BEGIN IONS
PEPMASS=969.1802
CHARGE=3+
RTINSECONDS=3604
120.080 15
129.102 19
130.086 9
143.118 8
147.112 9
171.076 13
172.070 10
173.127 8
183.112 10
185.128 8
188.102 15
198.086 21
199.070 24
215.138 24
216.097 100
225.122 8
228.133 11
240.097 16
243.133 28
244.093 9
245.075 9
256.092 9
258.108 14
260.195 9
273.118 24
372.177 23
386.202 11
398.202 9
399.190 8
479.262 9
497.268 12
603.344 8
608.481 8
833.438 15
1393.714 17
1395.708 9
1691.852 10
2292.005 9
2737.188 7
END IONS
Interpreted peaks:
147.112 → y1
260.195 → y2
603.344 → y5
833.438 → y7
1393.714 → y12
216.097 → b2
273.118 → b3
386.202 → b4
129.102 → y1-H2O
130.086 → y1-NH3
198.086 → b2-H2O
199.070 → b2-NH3
256.092 → b3-NH3
1395.708 → b14-H2O
188.102 → a2
172.070 → int NG
215.138 → int LT
228.133 → int NL
244.093 → int EN
120.080 → imm. F
Match: NTGLTNLNGISLNTVGKFDITENTQLK
Confidence: good
Other possibilities: none
PTMs: none | Formula: C125H209N35O44 | Precursor error: -0.2 ppm | Intensity explained: 63% | Bonds covered: 8 of 26 | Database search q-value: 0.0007 | Neutral mass: 2904.519 Da | Specificity: one end was not made by the enzyme | Stretches of unproven order: N1-T2, T5-V15, G16-I20, T21-E22, N23-Q25

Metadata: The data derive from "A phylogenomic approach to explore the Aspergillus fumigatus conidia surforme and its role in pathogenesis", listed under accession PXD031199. Experimental condition: material: conidial surface peptides (trypsin shaving); medium: potato dextrose agar. For digestion, trypsin was used. Instrument | Q Exactive HF.